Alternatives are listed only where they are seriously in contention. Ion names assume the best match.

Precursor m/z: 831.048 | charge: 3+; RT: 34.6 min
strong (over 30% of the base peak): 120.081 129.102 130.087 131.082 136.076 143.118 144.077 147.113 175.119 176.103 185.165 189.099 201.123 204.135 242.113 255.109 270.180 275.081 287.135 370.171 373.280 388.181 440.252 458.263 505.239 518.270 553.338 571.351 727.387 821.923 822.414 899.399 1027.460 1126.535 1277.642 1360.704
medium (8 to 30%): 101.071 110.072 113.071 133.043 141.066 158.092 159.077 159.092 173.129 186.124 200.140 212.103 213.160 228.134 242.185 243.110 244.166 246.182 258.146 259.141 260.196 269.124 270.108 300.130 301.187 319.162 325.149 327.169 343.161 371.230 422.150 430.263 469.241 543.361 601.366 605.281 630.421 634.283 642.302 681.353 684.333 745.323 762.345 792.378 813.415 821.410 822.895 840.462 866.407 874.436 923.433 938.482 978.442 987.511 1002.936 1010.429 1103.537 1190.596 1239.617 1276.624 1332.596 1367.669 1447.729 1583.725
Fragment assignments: y1 +K (147.113); y2 +G (204.135); y3 +D (319.162); y4 +W (505.239); y5 +E (634.283); y6 +Q (762.345); y7 +H (899.399); y8 +Q (1027.460); y9 +V (1126.535); y10 +L (1239.617); y12 +GA (1367.669); y12++ (684.333); y14 +TD (1583.725); y14++ (792.378); y17++ +C[Carbamidomethyl]NF (1002.936); b1 +[Carbamidomethyl]-T (159.077); b2 +Q (287.135); b3 +T (388.181); y1-H2O (129.102); y1-NH3 (130.087); y2-H2O (186.124); y6-NH3 (745.323); y8-NH3 (1010.429); b2-H2O (269.124); b2-NH3 (270.108); b3-H2O (370.171); b4-H2O (469.241); a1 (131.082); a2 (259.141); internal-C[Carbamidomethyl]NF (422.150); imm(Q) (101.071); imm(H) (110.072); imm(F) (120.081); imm(C(cam)) (133.043); imm(W) (159.092)
Sequence: [Carbamidomethyl]-TQTVC[Carbamidomethyl]NFTDGALVQHQEWDGK
Probability correct: 0.90
PTMs: carbamidomethylation on the N-terminus and carbamidomethylation on C5; Formula: C106H159N31O37S; Monoisotopic mass: 2490.1234 Da; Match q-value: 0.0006; Protein: Fatty acid binding protein 5 (FABP5, F6RGN2); Protein positions: 83-103

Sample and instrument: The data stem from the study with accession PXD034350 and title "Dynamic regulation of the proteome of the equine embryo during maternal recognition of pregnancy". Sample source (organism): Equus caballus. Embryo samples concentrated on 10K Amicon filters, short SDS-PAGE, in-gel reduction, alkylation, LysC and trypsin digestion; nano-LC on a 50 cm C18 EasySpray column coupled to a Q Exactive HF-X, data-dependent acquisition, MaxQuant analysis. Sample details: material: embryo (conceptus). Digest: trypsin. Fragmentation used: HCD.